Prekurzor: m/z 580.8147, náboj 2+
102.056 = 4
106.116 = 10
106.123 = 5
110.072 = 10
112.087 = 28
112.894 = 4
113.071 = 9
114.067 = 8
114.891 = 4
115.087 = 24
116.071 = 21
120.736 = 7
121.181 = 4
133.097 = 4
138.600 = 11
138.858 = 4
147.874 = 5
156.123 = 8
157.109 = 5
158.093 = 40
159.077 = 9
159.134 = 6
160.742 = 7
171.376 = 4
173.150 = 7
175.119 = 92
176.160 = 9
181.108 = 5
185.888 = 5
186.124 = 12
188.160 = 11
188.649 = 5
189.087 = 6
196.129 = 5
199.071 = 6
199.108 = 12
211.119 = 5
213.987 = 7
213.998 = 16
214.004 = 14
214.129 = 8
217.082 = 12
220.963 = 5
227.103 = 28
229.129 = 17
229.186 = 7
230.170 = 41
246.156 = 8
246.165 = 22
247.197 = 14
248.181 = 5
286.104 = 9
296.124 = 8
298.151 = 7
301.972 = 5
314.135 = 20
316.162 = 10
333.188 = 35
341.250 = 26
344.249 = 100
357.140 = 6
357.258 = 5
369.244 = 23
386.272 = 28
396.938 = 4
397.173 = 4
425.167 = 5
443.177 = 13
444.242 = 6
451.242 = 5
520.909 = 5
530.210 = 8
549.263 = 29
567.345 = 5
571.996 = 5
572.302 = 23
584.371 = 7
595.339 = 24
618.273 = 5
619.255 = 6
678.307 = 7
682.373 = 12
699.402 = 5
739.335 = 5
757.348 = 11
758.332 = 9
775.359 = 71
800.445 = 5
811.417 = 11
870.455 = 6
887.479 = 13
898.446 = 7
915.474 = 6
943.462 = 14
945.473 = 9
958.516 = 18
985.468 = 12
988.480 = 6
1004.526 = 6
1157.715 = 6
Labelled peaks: 175.12 (y1 +R); 246.16 (y2 +A); 333.19 (y3 +S); 549.26 (y5 +SE); 678.31 (y6 +E); 775.36 (y7 +P); 386.27 (b1 +[TMT6plex]-R); 699.40 (b4 +PES); 915.47 (b6 +ES); 157.11 (y1-H2O); 158.09 (y1-NH3); 229.13 (y2-NH3); 316.16 (y3-NH3); 757.35 (y7-H2O); 758.33 (y7-NH3); 595.34 (b3-NH3); 682.37 (b4-NH3); 811.42 (b5-NH3); 898.45 (b6-NH3); 584.37 (a3); 887.48 (a6); 572.30 (p-NH3++); 296.12 (internal PES-H2O); 314.14 (internal PES); 443.18 (internal PESE); 530.21 (internal PESES); 102.06 (immonium E); 112.09 (immonium R-NH3); 230.17 (intact tag)
Proposed peptide: [TMT6plex]-RPESESAR (0.99)
Elemental formula: C44[13C]4H82N15[15N]O17 | Theoretical neutral mass: 1159.6148 Da | Intensity explained: 46% | Bonds covered: 7 of 7 | Observed mass: 1159.615 Da | Residues the ladder does not order: none

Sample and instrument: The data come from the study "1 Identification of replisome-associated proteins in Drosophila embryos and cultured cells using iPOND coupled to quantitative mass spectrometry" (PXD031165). The sample analysed here came from Drosophila melanogaster. Experimental condition: material: whole embryos; time: 3-5 h after egg laying (post-MZT); extract: iPOND streptavidin pull-down of EdU-labelled nascent chromatin; multiplexed conditions: EdU pulse and thymidine chase replicates. The digest was prepared with trypsin. Acquired with HCD fragmentation.